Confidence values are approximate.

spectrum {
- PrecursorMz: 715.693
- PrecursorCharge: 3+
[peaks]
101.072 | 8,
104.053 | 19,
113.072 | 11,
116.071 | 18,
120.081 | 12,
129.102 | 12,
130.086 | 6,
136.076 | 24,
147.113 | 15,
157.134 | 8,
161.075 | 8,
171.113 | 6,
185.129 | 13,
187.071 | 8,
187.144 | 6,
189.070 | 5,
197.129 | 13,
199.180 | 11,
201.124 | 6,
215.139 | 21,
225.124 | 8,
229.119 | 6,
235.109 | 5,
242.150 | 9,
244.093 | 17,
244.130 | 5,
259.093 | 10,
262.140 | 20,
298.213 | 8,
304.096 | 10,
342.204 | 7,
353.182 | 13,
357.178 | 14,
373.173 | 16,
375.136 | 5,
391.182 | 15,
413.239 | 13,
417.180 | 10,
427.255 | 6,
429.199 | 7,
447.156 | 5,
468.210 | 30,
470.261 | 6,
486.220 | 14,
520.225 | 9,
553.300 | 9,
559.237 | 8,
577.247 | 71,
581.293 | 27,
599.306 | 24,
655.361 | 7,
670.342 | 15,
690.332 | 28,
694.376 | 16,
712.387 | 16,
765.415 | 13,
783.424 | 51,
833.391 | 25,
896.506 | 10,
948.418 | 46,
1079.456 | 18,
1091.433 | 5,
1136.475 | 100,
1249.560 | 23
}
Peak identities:
101.072,imm(Q)
104.053,imm(M)
129.102,y1-H2O
130.086,y1-NH3
147.113,y1
157.134,internal-IA-CO
161.075,internal-GM-CO
171.113,internal-LG
185.129,internal-IA
187.071,internal-GE
189.070,internal-GM
201.124,internal-DI-CO
215.139,a2
225.124,b2-H2O
229.119,internal-DI
242.150,internal-LQ
244.093,internal-QD
244.130,y2-H2O
259.093,internal-DE[Methyl]
262.140,y2
298.213,internal-IIA
304.096,internal-GMD
342.204,internal-DII
353.182,b3-H2O
357.178,internal-LQD
373.173,y3-H2O
391.182,y3
413.239,internal-DIIA
417.180,internal-LGMD
429.199,internal-DE[Methyl]LG
447.156,internal-GMDE[Methyl]
468.210,b4-H2O
470.261,internal-LQDI
486.220,b4
520.225,y4
559.237,y5-H2O
577.247,y5
581.293,b5-H2O
599.306,b5
690.332,y6
694.376,b6-H2O
712.387,b6
765.415,b7-H2O
783.424,b7
833.391,y7
896.506,b8
948.418,y8
1079.456,y9
1136.475,y10
1249.560,y11
Peptide: ELQDIIAILGMDE[Methyl]LGEEDK, probability 90%
Chemical formula: C92H153N21O35S
Cleavages seen: 15 of 18
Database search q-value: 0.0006
Measured neutral mass: 2144.057 Da
Residues the ladder does not order: E1-D4

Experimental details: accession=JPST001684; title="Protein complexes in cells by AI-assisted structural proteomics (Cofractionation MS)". Sample organism: Bacillus subtilis subsp. subtilis str. 168. Experimental condition: strain: 168. The digestion used trypsin. For these measurements the instrument was Q Exactive.